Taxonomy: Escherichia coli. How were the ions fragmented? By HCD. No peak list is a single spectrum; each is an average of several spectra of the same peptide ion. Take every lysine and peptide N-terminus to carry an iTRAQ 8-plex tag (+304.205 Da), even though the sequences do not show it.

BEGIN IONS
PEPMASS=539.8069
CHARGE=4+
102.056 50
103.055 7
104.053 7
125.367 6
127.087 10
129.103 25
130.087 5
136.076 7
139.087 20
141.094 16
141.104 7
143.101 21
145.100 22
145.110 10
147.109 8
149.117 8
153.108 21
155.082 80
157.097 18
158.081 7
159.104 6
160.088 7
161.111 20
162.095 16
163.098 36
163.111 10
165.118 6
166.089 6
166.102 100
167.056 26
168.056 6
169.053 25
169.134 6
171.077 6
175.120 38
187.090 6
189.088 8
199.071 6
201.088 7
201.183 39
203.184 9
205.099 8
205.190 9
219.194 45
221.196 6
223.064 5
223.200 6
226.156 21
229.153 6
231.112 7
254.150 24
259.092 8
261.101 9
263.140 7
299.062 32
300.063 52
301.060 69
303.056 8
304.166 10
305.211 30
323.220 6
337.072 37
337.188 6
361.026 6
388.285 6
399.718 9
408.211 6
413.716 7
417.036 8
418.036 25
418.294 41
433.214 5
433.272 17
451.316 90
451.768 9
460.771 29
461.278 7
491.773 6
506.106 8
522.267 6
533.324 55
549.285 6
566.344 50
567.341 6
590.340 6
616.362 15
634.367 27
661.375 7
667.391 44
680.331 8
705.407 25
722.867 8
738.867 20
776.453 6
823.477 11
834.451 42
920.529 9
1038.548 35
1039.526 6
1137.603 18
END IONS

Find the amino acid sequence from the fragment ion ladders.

The precursor's neutral mass is 2155.198 Da, given m/z 539.8069 and charge 4+.

y ions, from the C-terminus, starting at water plus a proton (19.018):
y1 451.316: +432.298 = K(+304.21)
y2 566.344: +115.028 = D
y3 667.391: +101.047 = T
y(n) 823.477: +156.086 = possibly R, or G + V (order not shown)
y(n) 920.529: +97.052 = P
Beyond the last y ion, up to the whole peptide (MH+): 1235.68 = residues left unassigned

Reading the b ions from the N-terminus, with a proton (1.007) as the start:
b1 418.294: +417.287 = L/I with the terminal +304.21
b2 533.324: +115.030 = D
b3 634.367: +101.043 = T
b4 705.407: +71.040 = A
b5 834.451: +129.044 = E
b7 1038.548: +204.097 = possibly F + G (order not shown)
b8 1137.603: +99.055 = V

The complement of y 920.529 lies 99.08 from b 1137.603: V

That gives LDTAE[204.097]VVP[156.086]TDK; these steps do not settle the rest. L stands for leucine or isoleucine, which have the same mass.

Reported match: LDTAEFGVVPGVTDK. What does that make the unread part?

204.097: FG, 204.090 by calculation
156.086: GV, 156.090 by calculation
Peptide mass: 2155.199 Da (calculated).

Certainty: confident, 99%
Assignments:
y1	451.32
y1^2+	226.16
y2	566.34
y3	667.39
y5	823.48
y6	920.53
y6^2+	460.77
b1	418.29
b2	533.32
b3	634.37
b4	705.41
b5	834.45
b7	1038.55
b8	1137.60
y6-H2O^2+	451.77
b3-H2O	616.36
int. VPG	254.15
int. FGV	304.17
immonium E	102.06
tag ion	305.21
y6^2+ isotope	461.28
y2 isotope	567.34